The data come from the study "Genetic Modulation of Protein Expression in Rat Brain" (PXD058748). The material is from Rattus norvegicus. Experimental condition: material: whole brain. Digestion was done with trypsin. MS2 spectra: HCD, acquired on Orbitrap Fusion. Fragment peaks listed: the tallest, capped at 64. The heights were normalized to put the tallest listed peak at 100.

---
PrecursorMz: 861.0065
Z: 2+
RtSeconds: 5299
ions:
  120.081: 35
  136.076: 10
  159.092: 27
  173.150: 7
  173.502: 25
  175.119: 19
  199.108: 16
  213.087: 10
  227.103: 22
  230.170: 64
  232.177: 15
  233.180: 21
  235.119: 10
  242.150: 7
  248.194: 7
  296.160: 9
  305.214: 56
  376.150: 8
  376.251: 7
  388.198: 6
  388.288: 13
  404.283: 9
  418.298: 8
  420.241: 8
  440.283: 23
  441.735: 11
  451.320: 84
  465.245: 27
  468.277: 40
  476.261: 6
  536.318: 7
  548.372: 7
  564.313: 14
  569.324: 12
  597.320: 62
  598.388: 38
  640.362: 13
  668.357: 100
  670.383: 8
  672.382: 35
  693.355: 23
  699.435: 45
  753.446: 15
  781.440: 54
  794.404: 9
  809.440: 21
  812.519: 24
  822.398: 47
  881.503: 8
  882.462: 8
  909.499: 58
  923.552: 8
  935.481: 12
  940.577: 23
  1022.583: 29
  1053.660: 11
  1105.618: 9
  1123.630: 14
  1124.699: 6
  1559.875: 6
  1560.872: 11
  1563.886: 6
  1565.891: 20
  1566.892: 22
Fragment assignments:
451.320,y1 +K(+304.21)
598.388,y2 +F
699.435,y3 +T
812.519,y4 +L
940.577,y5 +Q
1053.660,y6 +I
1124.699,y7 +A
468.277,b1 +(+304.21)-Y
597.320,b2 +E
668.357,b3 +A
781.440,b4 +I
909.499,b5 +Q
1022.583,b6 +L
1123.630,b7 +T
923.552,y5-NH3
1105.618,b7-H2O
440.283,a1
569.324,a2
640.362,a3
753.446,a4
881.503,a5
242.150,internal IQ
120.081,Imm-F
136.076,Imm-Y
305.214,intact tag
Plausible peptides: {"(+304.21)-YEAIQLTFK(+304.21)": 0.99}
Modifications: a TMTpro tag on the N-terminus and a TMTpro tag on K9; Monoisotopic mass: 1720.0057 Da; Error: -4.2 ppm; Intensity explained: 56%; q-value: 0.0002; Neutral mass: 1719.998 Da